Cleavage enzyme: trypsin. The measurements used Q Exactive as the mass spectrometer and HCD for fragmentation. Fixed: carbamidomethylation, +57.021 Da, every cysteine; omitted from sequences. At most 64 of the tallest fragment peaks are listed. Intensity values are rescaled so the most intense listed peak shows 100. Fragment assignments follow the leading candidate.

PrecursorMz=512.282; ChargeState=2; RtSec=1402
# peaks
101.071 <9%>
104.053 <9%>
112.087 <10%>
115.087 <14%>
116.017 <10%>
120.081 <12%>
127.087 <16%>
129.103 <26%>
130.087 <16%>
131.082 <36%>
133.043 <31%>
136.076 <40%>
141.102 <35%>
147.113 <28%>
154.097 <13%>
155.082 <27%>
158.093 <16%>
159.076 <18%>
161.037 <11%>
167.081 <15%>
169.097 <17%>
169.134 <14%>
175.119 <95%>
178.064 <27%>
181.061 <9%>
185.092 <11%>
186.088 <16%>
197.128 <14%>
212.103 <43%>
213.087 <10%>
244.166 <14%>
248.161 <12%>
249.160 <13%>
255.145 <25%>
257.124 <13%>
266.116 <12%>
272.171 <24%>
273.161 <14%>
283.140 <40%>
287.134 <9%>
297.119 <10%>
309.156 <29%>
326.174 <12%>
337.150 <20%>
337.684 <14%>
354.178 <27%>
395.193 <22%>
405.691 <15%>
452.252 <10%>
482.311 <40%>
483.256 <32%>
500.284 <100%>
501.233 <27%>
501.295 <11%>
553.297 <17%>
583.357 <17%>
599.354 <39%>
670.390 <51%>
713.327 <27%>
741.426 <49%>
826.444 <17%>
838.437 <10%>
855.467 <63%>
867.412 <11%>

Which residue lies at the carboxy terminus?
The residue is arginine (R).

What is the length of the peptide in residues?
It has 10 residues.

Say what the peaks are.
y1 (175.119), y4 (500.284), y5 (599.354), y6 (670.390), y7 (741.426), y8 (855.467), b2 (169.097), b3 (283.140), b4 (354.178), y1-NH3 (158.093), y2-NH3 (287.134), y4-NH3 (483.256), y8-NH3 (838.437), b3-NH3 (266.116), b4-NH3 (337.150), a2 (141.102), a3 (255.145), VP-CO internal (169.134), NA internal (186.088), VP internal (197.128), PN internal (212.103), NAA internal (257.124), PVE internal (326.174), R-NH3 immonium (112.087)

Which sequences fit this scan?
APNAAVPVER
Match confidence: 99%